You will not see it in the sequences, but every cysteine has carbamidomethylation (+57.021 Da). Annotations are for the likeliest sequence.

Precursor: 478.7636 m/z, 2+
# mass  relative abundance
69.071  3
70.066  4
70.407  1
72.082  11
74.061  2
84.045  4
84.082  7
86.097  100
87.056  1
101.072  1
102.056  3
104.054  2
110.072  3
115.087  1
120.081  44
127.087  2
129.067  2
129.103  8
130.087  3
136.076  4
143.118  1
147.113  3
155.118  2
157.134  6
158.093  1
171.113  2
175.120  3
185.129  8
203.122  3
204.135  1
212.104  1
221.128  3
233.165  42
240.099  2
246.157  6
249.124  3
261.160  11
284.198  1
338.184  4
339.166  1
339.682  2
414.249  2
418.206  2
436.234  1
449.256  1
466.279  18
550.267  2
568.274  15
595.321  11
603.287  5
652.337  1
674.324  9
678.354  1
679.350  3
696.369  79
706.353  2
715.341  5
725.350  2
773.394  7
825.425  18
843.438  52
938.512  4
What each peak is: y1 at 147.113, y3 at 466.279, y4 at 595.321, y5 at 696.369, y6 at 843.438, b2 at 261.160, y1-18 at 129.103, y1-17 at 130.087, y3-17 at 449.256, y5-18 at 678.354, y5-18^2 at 339.682, y6-18 at 825.425, a2 at 233.165, int FT-28 at 221.128, int FT at 249.124, int TEYR at 550.267, Imm-T at 74.061, Imm-E-18 at 84.045, Imm-K-17 at 84.082, Imm-L/I at 86.097, Imm-E at 102.056, Imm-F at 120.081, Imm-Y at 136.076
Proposed peptide: IFTEYRK
Conf.: 0.99
Could also be: none in contention
Modified residues: none; Mass error: -0.1 ppm; Matched intensity: 76%; Cleavages seen: 5 of 6; Precursor neutral mass: 955.513 Da; Residues whose order the peaks leave open: Y5-R6

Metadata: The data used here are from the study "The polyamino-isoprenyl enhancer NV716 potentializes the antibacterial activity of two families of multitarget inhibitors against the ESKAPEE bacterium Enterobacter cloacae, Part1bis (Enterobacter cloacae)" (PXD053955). The sample comes from Enterobacter cloacae. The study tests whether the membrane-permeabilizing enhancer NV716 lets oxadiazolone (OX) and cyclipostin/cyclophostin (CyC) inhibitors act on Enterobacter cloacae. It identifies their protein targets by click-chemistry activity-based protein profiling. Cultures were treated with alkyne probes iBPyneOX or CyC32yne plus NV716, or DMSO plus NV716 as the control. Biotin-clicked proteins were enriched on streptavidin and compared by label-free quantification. The sample: strain: ATCC 23355; material: cell lysate; extract: streptavidin enrichment of click-labelled proteins. For digestion, trypsin was used. Spectra from Q Exactive Plus. Charge deconvolution was applied to those fragments whose charge was readable.